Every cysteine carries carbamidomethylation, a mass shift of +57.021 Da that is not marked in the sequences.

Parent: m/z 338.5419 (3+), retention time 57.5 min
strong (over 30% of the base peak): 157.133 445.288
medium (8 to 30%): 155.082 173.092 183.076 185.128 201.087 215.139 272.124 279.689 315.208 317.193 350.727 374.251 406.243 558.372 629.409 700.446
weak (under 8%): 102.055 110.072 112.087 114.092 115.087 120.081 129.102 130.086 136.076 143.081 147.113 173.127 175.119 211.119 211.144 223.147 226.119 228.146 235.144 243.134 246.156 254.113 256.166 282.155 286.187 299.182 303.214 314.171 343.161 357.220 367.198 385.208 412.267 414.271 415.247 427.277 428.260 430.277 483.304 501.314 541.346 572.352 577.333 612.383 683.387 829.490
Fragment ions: 147.11 (y1 +K), 303.21 (y2 +R), 374.25 (y3 +A), 445.29 (y4 +A), 223.15 (y4^2), 558.37 (y5 +L), 279.69 (y5^2), 629.41 (y6 +A), 315.21 (y6^2), 700.45 (y7 +A), 350.73 (y7^2), 829.49 (y8 +E), 415.25 (y8^2), 185.13 (b2 +AI), 314.17 (b3 +E), 385.21 (b4 +A), 129.10 (y1-18), 130.09 (y1-17), 286.19 (y2-17), 427.28 (y4-18), 428.26 (y4-17), 541.35 (y5-17), 612.38 (y6-17), 406.24 (y8-18^2), 367.20 (b4-18), 157.13 (a2), 115.09 (internal AA-28), 143.08 (internal AA), 173.09 (internal EA-28), 183.08 (internal EA-18), 201.09 (internal EA), 215.14 (internal IE-28), 228.15 (internal AR), 243.13 (internal IE), 254.11 (internal EAA-18), 256.17 (internal AAL), 272.12 (internal EAA), 299.18 (internal AAR), 412.27 (internal LAAR), 102.06 (imm. E), 112.09 (imm. R-17)
Putative peptide: AIEAALAARK (prob. 99%)
Modified residues: none | Calculated mass: 1012.6029 Da | Matched intensity: 84% | Source protein: Delta-1-pyrroline-5-carboxylate dehydrogenase, mitochondrial (ALDH4A1, P30038) | Species: Homo sapiens | Order not shown by the fragments: A1-I2

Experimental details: In terms of species, the sample is from Homo sapiens. enzyme=trypsin. Fragmentation mode: HCD.